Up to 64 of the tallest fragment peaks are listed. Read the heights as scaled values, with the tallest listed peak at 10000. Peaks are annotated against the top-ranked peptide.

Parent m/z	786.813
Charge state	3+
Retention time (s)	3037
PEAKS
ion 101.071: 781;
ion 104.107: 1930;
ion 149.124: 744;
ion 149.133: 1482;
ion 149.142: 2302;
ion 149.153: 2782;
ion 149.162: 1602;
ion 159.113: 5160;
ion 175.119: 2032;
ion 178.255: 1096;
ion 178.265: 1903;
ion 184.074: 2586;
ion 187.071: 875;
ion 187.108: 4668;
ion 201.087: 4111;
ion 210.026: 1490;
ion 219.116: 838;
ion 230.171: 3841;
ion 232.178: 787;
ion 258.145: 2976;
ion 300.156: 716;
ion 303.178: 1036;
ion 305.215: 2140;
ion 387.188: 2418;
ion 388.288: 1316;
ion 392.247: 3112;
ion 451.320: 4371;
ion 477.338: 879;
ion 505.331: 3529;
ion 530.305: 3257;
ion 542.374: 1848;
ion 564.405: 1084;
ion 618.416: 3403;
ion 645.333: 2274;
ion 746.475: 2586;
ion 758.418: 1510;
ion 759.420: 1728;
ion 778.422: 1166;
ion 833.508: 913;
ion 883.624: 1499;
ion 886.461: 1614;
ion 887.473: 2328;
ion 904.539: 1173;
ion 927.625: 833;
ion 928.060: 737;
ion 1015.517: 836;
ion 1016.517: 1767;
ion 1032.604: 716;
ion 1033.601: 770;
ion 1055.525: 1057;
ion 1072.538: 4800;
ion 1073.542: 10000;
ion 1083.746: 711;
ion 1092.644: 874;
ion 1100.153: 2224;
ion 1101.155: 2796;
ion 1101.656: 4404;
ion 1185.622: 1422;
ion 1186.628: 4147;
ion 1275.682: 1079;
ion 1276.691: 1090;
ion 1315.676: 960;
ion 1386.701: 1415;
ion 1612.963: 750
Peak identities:
y1 +K(tmtpro): 451.320
y2 +K(tmtpro): 883.624
y4 +SI: 1083.746
y4²⁺: 542.374
y9: 1612.963
b1 +(tmtpro)-S: 392.247
b2 +I: 505.331
b3 +I: 618.416
b4 +Q: 746.475
b5 +S: 833.508
b6 +A: 904.539
b7 +Q: 1032.604
b9 +QD: 1275.682
a2: 477.338
Imm-Q: 101.071
cleaved tag: 305.215
b7 13C: 1033.601
b9 13C: 1276.691
Peptide: (tmtpro)-SIIQSAQQDSIK(tmtpro)K(tmtpro)
Confidence: 0.99
Modifications: a TMTpro tag on the N-terminus, a TMTpro tag on K12 and a TMTpro tag on K13
Calculated mass: 2357.4100 Da
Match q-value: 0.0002
Source protein: Stalled ribosome sensor GCN1 (Gcn1, E9PVA8)
Residues: 777-789
Protein's organism: Mus musculus
Observed mass: 2357.417 Da

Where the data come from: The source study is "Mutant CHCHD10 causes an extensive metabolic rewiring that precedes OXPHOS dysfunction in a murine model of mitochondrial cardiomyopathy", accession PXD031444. Sample source (organism): Mus musculus. Proteins were proteolysed with trypsin. These are HCD spectra acquired on Orbitrap Fusion Lumos.